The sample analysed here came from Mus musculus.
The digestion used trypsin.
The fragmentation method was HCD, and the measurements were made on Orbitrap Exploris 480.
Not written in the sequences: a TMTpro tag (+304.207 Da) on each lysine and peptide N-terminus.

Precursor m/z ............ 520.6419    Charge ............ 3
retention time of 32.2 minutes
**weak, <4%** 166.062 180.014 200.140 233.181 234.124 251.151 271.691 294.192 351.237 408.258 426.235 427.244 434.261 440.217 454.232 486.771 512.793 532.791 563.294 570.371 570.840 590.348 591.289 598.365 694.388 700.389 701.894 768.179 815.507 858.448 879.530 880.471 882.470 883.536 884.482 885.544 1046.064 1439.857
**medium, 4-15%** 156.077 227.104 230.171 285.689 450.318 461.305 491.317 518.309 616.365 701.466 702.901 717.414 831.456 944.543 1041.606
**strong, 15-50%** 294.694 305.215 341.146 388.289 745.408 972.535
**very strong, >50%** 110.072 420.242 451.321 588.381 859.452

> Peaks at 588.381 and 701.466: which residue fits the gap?
The gap comes to 113.085. The residue that fits is leucine or isoleucine (L/I), residue mass 113.084.

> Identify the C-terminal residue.
Lysine (K).

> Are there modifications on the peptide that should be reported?
No modifications to list.

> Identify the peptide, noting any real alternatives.
* DVPENLHK - confident

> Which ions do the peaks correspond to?
110.072  H immonium
227.104  internal PE
251.151  internal LH
294.694  y2 2+
305.215  cleaved tag
341.146  internal PEN
351.237  y3 2+
408.258  y4 2+
420.242  b1
440.217  internal VPEN
451.321  y1
454.232  internal PENL
491.317  a2
512.793  y6-NH3 2+
570.371  y2-H2O
570.840  y7 2+
588.381  y2
591.289  internal PENLH
616.365  b3
701.466  y3
717.414  a4
745.408  b4
815.507  y4
831.456  a5
859.452  b5
944.543  y5
972.535  b6
1041.606  y6

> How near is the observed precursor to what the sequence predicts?
Against the calculated m/z of 520.6394, the error is +4.8 ppm.

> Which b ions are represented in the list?
b1, b3, b4, b5 and b6.

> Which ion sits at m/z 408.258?
m/z 408.258 is labelled y4 2+, which refers to the last 4 residues (NLHK), charge 2+.

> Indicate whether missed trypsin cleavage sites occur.
Missed sites: 0.